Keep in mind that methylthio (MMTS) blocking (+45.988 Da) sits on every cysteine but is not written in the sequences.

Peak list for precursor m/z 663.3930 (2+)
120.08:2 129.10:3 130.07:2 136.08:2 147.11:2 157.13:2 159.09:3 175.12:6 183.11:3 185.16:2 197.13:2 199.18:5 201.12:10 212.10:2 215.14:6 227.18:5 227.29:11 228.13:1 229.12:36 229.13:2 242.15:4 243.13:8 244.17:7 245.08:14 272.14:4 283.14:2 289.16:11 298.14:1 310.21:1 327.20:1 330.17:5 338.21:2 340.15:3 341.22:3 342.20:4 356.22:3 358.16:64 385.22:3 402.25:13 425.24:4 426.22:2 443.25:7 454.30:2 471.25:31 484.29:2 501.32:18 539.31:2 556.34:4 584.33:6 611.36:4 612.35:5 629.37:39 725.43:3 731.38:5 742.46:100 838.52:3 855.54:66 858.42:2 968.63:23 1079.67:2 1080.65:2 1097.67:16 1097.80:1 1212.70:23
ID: IDELILQVLNR
Certainty: very high
PTMs: none; Chemical formula: C59H104N16O18; Bond coverage: 10 of 10; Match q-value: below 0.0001; Neutral mass: 1324.771 Da; Order not shown by the fragments: none
Peak identities:
742.46: y6
855.54: y7
358.16: b3
629.37: y5
229.12: b2
471.25: b4
968.63: y8
1212.70: y10
501.32: y4
1097.67: y9
245.08: int(DE)
402.25: y3
289.16: y2
201.12: a2
243.13: int(EL)
443.25: a4
175.12: y1
215.14: int(EL-CO)
584.33: b5
330.17: a3
199.18: int(LI-CO)
612.35: y5-NH3
227.18: int(LI)
556.34: a5
242.15: int(LQ)
272.14: y2-NH3
725.43: y6-NH3
340.15: b3-H2O
838.52: y7-NH3
341.22: int(LQV)
385.22: y3-NH3
356.22: int(ELI)
338.21: int(ELI-H2O)
1080.65: y9-NH3
484.29: y4-NH3
1079.67: y9-H2O
454.30: int(ILQV)
327.20: int(VLN)
228.13: int(QV)

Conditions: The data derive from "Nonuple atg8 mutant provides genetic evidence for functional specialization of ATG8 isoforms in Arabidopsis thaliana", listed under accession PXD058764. The sample is from Arabidopsis thaliana. The sample: strain: Col-0; material: seedlings, 7-day-old; extract: streptavidin pull-down of biotinylated proteins, on-bead trypsin digest. Protease: trypsin. Fragmentation by HCD; spectra measured on Orbitrap Exploris 480.